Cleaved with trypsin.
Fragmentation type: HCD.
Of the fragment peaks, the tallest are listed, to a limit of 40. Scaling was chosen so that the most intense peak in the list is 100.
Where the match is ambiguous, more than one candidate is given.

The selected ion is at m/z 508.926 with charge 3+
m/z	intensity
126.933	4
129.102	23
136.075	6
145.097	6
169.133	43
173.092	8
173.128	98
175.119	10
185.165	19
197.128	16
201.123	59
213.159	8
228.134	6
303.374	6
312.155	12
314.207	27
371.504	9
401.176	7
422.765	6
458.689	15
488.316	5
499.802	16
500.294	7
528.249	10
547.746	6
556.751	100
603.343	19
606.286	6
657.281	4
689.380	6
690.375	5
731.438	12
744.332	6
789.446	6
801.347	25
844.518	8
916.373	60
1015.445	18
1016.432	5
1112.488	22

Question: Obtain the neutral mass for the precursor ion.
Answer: 1523.756 Da, calculated as (m/z − 1.00728) × 3.

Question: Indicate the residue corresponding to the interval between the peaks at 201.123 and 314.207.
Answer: The gap equals 113.084 and corresponds to leucine or isoleucine (L/I), which has a residue mass of 113.084.

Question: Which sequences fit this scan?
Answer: TVLVPVDGSEHSER, 99%

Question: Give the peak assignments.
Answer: 169.133 [int(VP-CO)], 173.128 [a2], 175.119 [y1], 185.165 [int(VL-CO)], 197.128 [int(VP)], 201.123 [b2], 213.159 [int(VL)], 312.155 [int(PVD)], 314.207 [b3], 401.176 [y7(2+)], 458.689 [y8(2+)], 528.249 [y4], 547.746 [y10-H2O(2+)], 556.751 [y10(2+)], 606.286 [y11(2+)], 744.332 [y6], 801.347 [y7], 916.373 [y8], 1015.445 [y9], 1112.488 [y10]

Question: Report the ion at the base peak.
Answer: That's y10(2+) at m/z 556.751, in other words the last 10 residues (PVDGSEHSER), charge 2+.

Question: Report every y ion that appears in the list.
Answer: y1, y4, y6, y7, y8, y9, y10 and y11.